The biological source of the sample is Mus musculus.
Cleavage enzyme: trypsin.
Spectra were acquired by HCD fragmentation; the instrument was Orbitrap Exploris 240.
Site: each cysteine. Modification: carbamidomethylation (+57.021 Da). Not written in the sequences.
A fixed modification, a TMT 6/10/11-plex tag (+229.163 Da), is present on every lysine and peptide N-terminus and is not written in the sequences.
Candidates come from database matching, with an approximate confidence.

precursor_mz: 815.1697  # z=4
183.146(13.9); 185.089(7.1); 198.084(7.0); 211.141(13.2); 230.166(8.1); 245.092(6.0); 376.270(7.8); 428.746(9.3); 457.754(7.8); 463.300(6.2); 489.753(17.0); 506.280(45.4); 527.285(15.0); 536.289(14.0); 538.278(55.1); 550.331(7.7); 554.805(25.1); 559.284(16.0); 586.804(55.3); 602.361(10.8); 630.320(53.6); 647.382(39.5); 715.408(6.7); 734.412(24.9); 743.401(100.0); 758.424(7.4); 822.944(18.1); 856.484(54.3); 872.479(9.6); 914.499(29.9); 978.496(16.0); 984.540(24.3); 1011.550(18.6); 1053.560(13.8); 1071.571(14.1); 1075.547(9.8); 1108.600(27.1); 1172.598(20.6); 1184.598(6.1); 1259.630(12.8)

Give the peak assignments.
183.146 = internal PI-CO, 185.089 = internal SP, 211.141 = internal PI, 230.166 = cleaved tag, 245.092 = internal PM(+15.99), 376.270 = y1, 457.754 = y7-CH4SO^2, 463.300 = y2, 489.753 = y7^2, 506.280 = y8-CH4SO^2, 538.278 = y8^2, 550.331 = y3, 554.805 = y9-CH4SO^2, 559.284 = b3, 586.804 = y9^2, 630.320 = b4, 647.382 = y4, 715.408 = a5, 734.412 = y5, 743.401 = b5, 856.484 = b6, 914.499 = y7-CH4SO, 978.496 = y7, 984.540 = b7, 1011.550 = y8-CH4SO, 1053.560 = b8-H2O, 1071.571 = b8, 1075.547 = y8, 1108.600 = y9-CH4SO, 1172.598 = y9, 1184.598 = b9-H2O, 1259.630 = b10

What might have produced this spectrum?
EAEALLQSMGLTTDSPIVPPPM(+15.99)SPSSK, 0.99